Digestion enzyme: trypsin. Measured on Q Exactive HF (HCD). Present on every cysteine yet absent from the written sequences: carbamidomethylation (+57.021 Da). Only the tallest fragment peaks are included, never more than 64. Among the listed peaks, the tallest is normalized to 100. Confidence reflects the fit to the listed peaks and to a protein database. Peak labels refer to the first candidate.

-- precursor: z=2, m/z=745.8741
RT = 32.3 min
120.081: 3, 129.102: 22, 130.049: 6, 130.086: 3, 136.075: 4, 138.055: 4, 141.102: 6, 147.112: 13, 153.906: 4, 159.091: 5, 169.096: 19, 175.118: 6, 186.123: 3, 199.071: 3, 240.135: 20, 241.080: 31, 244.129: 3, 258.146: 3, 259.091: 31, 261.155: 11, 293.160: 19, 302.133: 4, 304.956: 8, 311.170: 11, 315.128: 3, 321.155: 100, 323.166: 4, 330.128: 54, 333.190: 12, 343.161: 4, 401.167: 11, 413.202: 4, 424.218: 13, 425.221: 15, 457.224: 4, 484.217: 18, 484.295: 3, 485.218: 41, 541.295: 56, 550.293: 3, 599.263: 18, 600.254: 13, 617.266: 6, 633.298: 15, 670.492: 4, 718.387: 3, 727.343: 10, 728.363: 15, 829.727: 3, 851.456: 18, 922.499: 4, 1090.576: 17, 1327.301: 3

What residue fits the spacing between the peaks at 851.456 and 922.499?
Gap 71.043: alanine (A), residue mass 71.037.

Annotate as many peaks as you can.
- 147.112: y1 +K
- 541.295: y5
- 851.456: y9
- 922.499: y10 +A
- 1090.576: y12 +PA
- 130.049: b1 +[+42.0106]-S
- 259.091: b2 +E
- 330.128: b3 +A
- 401.167: b4 +A
- 129.102: y1-H2O
- 130.086: y1-NH3
- 258.146: y2-H2O
- 241.080: b2-H2O
- 302.133: a3
- 240.135: AAP internal
- 311.170: AAPA internal

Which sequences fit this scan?
[+42.0106]-SEAAPAAPAAAPPAEK
Estimated probability: 99%
Close rivals: none